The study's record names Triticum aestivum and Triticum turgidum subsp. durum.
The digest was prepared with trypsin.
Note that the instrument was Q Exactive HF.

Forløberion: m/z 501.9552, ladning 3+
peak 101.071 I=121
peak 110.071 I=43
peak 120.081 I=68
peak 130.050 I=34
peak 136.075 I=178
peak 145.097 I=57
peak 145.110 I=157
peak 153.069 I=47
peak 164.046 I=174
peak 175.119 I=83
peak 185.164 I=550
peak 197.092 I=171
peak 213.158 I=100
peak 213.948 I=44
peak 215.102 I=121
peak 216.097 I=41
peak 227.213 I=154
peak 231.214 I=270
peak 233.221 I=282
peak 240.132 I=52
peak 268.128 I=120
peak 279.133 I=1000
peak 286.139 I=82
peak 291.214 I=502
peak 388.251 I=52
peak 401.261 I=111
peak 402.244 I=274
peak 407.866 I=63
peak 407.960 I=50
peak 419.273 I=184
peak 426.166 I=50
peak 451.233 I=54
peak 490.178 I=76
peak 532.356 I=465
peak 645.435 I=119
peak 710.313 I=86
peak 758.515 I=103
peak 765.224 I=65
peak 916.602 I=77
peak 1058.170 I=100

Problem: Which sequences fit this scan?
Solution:
1. [Acetyl]-ATASSQASLLLQK[iTRAQ4plex]	99%

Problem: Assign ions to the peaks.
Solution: y1 (291.21), y3 (532.36), y2-NH3 (402.24), y2 (419.27), b2-H2O (197.09), whole tag (145.11), immonium Q (101.07), b2 (215.10), b3-H2O (268.13), y4 (645.44), y2-H2O (401.26), y5 (758.52), b3 (286.14), y7 (916.60)

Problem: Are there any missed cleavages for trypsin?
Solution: None were missed.

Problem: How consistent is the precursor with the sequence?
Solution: The error is +0.8 ppm, given a calculated m/z of 501.9548.

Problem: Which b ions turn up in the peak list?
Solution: b2 and b3.

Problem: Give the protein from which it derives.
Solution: E2 ubiquitin-conjugating enzyme (TRITD_3Av1G216980, A0A9R1QQB5, Triticum turgidum), residues 2 to 14 (not unique: other genes encoding it, 1).